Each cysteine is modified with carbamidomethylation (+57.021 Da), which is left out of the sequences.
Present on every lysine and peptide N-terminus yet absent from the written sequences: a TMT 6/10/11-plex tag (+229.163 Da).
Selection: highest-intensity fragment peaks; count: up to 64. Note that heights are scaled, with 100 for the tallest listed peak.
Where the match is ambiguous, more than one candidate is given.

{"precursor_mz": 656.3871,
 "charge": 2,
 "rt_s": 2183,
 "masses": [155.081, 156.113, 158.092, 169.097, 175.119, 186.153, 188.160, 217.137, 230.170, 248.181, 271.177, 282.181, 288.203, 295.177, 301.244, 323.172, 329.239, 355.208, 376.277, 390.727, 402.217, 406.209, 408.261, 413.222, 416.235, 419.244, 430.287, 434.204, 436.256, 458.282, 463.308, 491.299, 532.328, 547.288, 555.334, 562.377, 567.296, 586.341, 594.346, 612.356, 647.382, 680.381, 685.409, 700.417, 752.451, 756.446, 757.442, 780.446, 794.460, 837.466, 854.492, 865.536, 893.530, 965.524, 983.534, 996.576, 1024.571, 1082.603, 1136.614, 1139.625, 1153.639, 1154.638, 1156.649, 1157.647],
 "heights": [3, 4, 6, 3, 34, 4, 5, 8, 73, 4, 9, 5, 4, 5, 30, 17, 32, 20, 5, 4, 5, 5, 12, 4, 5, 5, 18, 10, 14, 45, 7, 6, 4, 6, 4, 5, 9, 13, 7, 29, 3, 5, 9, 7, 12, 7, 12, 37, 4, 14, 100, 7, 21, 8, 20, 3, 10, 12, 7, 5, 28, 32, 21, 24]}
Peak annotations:
155.081,internal PG
158.092,y1-NH3
169.097,internal PA
175.119,y1
230.170,tag ion
271.177,y2-NH3
282.181,internal PAL
288.203,y2
301.244,a1
323.172,internal PGPA
329.239,b1
402.217,y3-NH3
413.222,internal PALM
419.244,y3
430.287,a2
436.256,internal PGPAL
458.282,b2
532.328,y4
555.334,b3
567.296,internal PGPALM
586.341,y5-NH3
594.346,b4-H2O
612.356,b4
647.382,p-H2O^2+
700.417,y6
752.451,a6
757.442,y7
780.446,b6
837.466,y8-NH3
854.492,y8
865.536,a7
893.530,b7
965.524,y9-H2O
983.534,y9
996.576,a8
1024.571,b8
Proposed sequence: VEPGPALMLR
Est. probability: 0.99
Competing matches: none in contention
Modifications: only the fixed ones
Calculated mass: 1310.7583 Da
Matched intensity: 70%
Cleavages seen: 8 of 9
From protein: Phosphoribosylformylglycinamidine synthase (Pfas, D4AB17)
Residues: 1210-1219
Species: Rattus norvegicus
Observed mass: 1310.760 Da
Stretches of unproven order: P5-A6

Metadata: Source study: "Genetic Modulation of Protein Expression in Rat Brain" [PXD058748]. This one is from Rattus norvegicus. The sample: material: whole brain. Digest: trypsin. Data were collected with HCD fragmentation on Orbitrap Fusion.